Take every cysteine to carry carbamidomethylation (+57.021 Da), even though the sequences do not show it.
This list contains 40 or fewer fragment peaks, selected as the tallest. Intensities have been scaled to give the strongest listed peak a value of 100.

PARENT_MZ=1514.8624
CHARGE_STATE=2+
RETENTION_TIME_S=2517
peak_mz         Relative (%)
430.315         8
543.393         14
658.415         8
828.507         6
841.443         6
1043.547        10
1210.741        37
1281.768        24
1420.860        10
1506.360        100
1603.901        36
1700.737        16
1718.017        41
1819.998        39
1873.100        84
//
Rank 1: EIILSTNSGQIGVLANHAPIATAVDIGILK
Estimated probability: 0.90
Modifications: none | Molecular formula: C135H230N36O42 | Calculated mass: 3027.6968 Da | Precursor mass error: +4.4 ppm | Intensity explained: 74% | Bonds covered: 8 of 29 | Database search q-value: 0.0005 | Organism: Arabidopsis thaliana | Order not fixed by the main ion series: E1-Q10, G12-L14, A15-H17, P19-T22, A23-V24, I26-K30
Peak labels: 543.39 y5, 658.42 y6, 828.51 y8, 1210.74 y12, 1281.77 y13, 1603.90 y16, 1873.10 y19, 1043.55 b10, 841.44 b8-NH3, 1506.36 parent-NH3++

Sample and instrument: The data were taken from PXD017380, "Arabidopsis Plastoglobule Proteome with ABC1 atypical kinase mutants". The material is from Arabidopsis thaliana. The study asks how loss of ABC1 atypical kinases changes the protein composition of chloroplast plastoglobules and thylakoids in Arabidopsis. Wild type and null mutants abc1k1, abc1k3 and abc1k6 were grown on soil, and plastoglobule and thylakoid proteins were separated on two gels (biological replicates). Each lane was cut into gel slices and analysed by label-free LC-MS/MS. Digestion enzyme: trypsin. The data come from Q Exactive.